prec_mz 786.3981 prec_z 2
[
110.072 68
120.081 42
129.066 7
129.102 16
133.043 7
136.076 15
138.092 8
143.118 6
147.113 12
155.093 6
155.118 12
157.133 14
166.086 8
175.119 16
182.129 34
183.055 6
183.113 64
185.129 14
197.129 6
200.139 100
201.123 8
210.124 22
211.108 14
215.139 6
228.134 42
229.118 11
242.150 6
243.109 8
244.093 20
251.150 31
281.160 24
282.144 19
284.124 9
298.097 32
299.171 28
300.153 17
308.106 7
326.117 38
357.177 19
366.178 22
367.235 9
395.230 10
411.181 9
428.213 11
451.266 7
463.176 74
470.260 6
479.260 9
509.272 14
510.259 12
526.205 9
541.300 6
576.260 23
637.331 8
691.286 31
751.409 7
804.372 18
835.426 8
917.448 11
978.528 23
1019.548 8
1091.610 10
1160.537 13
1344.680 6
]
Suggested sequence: QVALDQLIDLHC[Carbamidomethyl]F (confident)
PTMs: carbamidomethylation on C12 | Calculated monoisotopic mass: 1570.7814 Da | Precursor mass error: +0.2 ppm | Backbone bonds with an ion: 10 of 12 | Precursor neutral mass: 1570.782 Da | Order taken from the database: Q1-V2, D5-Q6
Marked peaks:
| m/z | ion |
|---|---|
| 200.139 | a2+ |
| 463.176 | y3+ |
| 110.072 | H immonium |
| 120.081 | F immonium |
| 228.134 | b2+ |
| 326.117 | y2+ |
| 298.097 | internal HC[Carbamidomethyl] |
| 691.286 | y5+ |
| 251.150 | internal LH |
| 299.171 | b3+ |
| 281.160 | b3-H2O+ |
| 576.260 | y4+ |
| 978.528 | b9-H2O+ |
| 210.124 | b2-H2O+ |
| 366.178 | internal DLH |
| 244.093 | internal DQ |
| 357.177 | internal LDQ |
| 282.144 | b3-NH3+ |
| 804.372 | y6+ |
| 509.272 | b5-H2O+ |
| 157.133 | internal AL-CO |
| 185.129 | internal AL |
| 211.108 | b2-NH3+ |
| 1160.537 | y9+ |
| 510.259 | b5-NH3+ |
| 229.118 | internal LD |
| 917.448 | y7+ |
| 428.213 | internal ALDQ |
| 395.230 | b4-NH3+ |
| 1091.610 | b10-H2O+ |
| 411.181 | internal LHC[Carbamidomethyl] |
| 526.205 | internal DLHC[Carbamidomethyl] |
| 479.260 | internal IDLH |
| 637.331 | b6-H2O+ |
| 201.123 | internal LD-CO |
| 166.086 | y1+ |
| 308.106 | y2-H2O+ |
| 133.043 | C(cam) immonium |
| 242.150 | internal QL |
| 470.260 | internal LDQL |

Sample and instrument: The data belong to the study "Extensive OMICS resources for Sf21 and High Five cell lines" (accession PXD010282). The study covers Spodoptera frugiperda and Trichoplusia ni. Sample conditions: strain: Sf21; material: cells; extract: tryptic peptides, high pH reversed-phase prefractionated; method: MaxQuant Andromeda peak list, HCD FTMS. Digestion enzyme: trypsin. The peak lists were processed by MaxQuant, which moves fragments of known charge to their 1+ m/z.